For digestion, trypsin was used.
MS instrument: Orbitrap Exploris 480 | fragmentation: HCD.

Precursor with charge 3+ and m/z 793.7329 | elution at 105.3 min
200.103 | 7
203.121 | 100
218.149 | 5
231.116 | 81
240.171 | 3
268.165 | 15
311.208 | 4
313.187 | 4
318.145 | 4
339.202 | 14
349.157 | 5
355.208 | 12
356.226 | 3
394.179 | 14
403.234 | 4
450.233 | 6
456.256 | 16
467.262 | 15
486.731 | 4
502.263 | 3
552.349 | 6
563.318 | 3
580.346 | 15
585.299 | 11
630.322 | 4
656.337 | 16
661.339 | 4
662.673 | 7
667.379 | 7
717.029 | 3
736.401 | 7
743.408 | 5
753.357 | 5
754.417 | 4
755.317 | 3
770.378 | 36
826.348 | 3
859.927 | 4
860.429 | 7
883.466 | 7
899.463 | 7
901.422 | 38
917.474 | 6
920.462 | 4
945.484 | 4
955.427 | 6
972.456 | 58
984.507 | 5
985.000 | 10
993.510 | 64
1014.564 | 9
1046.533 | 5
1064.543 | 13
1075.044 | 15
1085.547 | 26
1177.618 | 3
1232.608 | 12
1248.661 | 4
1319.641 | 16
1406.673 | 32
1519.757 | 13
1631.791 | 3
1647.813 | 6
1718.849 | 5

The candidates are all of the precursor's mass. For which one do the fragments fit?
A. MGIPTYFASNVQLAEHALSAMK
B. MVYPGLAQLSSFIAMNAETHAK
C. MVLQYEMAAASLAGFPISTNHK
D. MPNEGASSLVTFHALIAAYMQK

The answer is B, MVYPGLAQLSSFIAMNAETHAK.

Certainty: 99%
Peak annotations:
| m/z | ion |
|---|---|
| 200.103 | internal AQ |
| 203.121 | a2 |
| 218.149 | y2 |
| 231.116 | b2 |
| 268.165 | internal PGL |
| 313.187 | internal LAQ |
| 318.145 | internal YPG |
| 339.202 | internal PGLA |
| 355.208 | y3 |
| 394.179 | b3 |
| 456.256 | y4 |
| 467.262 | internal PGLAQ |
| 486.731 | y9(2+) |
| 580.346 | internal PGLAQL |
| 585.299 | y5 |
| 656.337 | y6 |
| 661.339 | b6 |
| 662.673 | y19(3+) |
| 717.029 | y20(3+) |
| 753.357 | y7-NH3 |
| 770.378 | y7 |
| 859.927 | y16(2+) |
| 860.429 | b8 |
| 901.422 | y8 |
| 955.427 | y9-NH3 |
| 972.456 | y9 |
| 984.507 | y19-H2O(2+) |
| 985.000 | y19-NH3(2+) |
| 993.510 | y19(2+) |
| 1075.044 | y20(2+) |
| 1085.547 | y10 |
| 1232.608 | y11 |
| 1319.641 | y12 |
| 1406.673 | y13 |
| 1519.757 | y14 |
| 1647.813 | y15 |
| 1718.849 | y16 |